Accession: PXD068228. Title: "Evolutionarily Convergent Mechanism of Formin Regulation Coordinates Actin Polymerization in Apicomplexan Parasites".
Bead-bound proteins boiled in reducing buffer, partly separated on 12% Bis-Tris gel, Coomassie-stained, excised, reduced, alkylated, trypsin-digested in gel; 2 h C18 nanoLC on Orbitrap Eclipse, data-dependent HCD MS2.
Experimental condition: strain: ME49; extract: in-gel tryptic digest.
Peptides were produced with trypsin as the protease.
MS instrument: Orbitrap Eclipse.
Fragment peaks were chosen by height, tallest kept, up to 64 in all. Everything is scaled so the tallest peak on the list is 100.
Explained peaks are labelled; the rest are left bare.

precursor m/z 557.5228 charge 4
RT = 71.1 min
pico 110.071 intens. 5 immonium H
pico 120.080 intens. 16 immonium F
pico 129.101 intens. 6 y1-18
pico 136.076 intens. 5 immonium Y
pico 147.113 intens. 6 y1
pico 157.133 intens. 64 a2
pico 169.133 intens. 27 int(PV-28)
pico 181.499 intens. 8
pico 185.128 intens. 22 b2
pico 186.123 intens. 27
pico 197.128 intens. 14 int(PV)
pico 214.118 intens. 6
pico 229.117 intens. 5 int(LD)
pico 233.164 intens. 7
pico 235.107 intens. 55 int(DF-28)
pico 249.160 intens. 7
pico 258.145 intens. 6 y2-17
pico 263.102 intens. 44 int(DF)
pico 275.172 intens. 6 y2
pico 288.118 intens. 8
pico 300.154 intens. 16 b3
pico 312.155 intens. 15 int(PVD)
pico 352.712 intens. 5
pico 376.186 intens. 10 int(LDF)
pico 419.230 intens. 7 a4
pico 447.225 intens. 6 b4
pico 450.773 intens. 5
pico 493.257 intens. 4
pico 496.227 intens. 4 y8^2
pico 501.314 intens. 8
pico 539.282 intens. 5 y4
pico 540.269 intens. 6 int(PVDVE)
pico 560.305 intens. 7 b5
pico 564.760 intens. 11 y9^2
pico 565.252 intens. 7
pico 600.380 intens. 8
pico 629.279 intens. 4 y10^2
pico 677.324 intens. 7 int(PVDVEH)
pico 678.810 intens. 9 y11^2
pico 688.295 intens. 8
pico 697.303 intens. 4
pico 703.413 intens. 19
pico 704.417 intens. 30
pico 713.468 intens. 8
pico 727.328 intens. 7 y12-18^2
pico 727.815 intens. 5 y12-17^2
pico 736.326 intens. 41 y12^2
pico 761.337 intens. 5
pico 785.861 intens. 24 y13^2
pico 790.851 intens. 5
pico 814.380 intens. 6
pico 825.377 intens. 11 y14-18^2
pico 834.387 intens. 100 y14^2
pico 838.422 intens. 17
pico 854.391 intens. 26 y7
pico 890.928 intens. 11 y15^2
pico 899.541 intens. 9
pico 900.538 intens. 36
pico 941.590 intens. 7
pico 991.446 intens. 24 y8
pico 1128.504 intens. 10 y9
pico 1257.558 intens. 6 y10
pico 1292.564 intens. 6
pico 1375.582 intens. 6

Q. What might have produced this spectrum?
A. ALDFLPVDVEHHGEEYTQK
Match probability: 0.99
Next best: nothing close

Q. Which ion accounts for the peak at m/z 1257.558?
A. The peak at m/z 1257.558 belongs to y10, i.e. the last 10 residues (EHHGEEYTQK), charge 1+.

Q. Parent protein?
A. Uncharacterized protein (TGME49_268830, S8F0X4), residues 293 to 311.

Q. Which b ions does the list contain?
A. b2, b3, b4 and b5.

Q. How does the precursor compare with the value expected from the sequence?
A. The m/z should be 557.5221 in theory, so the error is +1.2 ppm.